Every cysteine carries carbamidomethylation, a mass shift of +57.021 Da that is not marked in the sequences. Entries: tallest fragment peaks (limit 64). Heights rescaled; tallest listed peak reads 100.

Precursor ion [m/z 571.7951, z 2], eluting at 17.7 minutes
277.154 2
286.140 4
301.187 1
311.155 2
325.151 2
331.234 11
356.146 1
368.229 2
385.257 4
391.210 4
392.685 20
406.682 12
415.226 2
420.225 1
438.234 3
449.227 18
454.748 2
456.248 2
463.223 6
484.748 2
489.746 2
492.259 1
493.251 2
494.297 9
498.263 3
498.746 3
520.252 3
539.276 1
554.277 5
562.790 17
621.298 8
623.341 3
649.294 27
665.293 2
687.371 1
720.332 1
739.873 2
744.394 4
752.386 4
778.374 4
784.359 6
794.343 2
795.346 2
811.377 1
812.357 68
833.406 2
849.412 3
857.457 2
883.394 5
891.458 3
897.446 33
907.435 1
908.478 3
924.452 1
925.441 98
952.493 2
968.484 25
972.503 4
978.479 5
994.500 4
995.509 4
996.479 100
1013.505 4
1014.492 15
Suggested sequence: FSREEYLAK
Estimated probability: 0.99
Error: -1.0 ppm
Explained intensity: 78%
Bond coverage: 8 of 8
Source protein: General secretion pathway protein E, N-terminal domain protein (MXAN_4667, Q1D3E0)
Position in protein: 240-248
Taxon: Myxococcus xanthus
Specificity: one end was not made by the enzyme
Matched peaks:
277.154 2 int. YL
286.140 4 unassigned
301.187 1 unassigned
311.155 2 unassigned
325.151 2 b5²⁺
331.234 11 y3
356.146 1 unassigned
368.229 2 unassigned
385.257 4 unassigned
391.210 4 b3
392.685 20 unassigned
406.682 12 b6²⁺
415.226 2 unassigned
420.225 1 unassigned
438.234 3 unassigned
449.227 18 unassigned
454.748 2 y7²⁺
456.248 2 unassigned
463.223 6 b7²⁺
484.748 2 unassigned
489.746 2 unassigned
492.259 1 a4
493.251 2 unassigned
494.297 9 y4
498.263 3 y8²⁺
498.746 3 b8²⁺
520.252 3 b4
539.276 1 unassigned
554.277 5 unassigned
562.790 17 precursor-H2O²⁺
621.298 8 a5
623.341 3 y5
649.294 27 b5
665.293 2 unassigned
687.371 1 unassigned
720.332 1 unassigned
739.873 2 unassigned
744.394 4 unassigned
752.386 4 y6
778.374 4 unassigned
784.359 6 a6
794.343 2 b6-H2O
795.346 2 unassigned
811.377 1 unassigned
812.357 68 b6
833.406 2 unassigned
849.412 3 unassigned
857.457 2 unassigned
883.394 5 unassigned
891.458 3 y7-NH3
897.446 33 a7
907.435 1 b7-H2O
908.478 3 y7
924.452 1 unassigned
925.441 98 b7
952.493 2 unassigned
968.484 25 a8
972.503 4 unassigned
978.479 5 b8-H2O
994.500 4 unassigned
995.509 4 y8
996.479 100 b8
1013.505 4 unassigned
1014.492 15 unassigned

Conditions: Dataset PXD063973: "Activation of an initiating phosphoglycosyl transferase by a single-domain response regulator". This sample is of Myxococcus xanthus DK 1622 origin. Recorded for this sample: strain: DK1622 background; material: cells. Proteolysis was carried out with trypsin. Data were collected with HCD fragmentation on Orbitrap Exploris 480.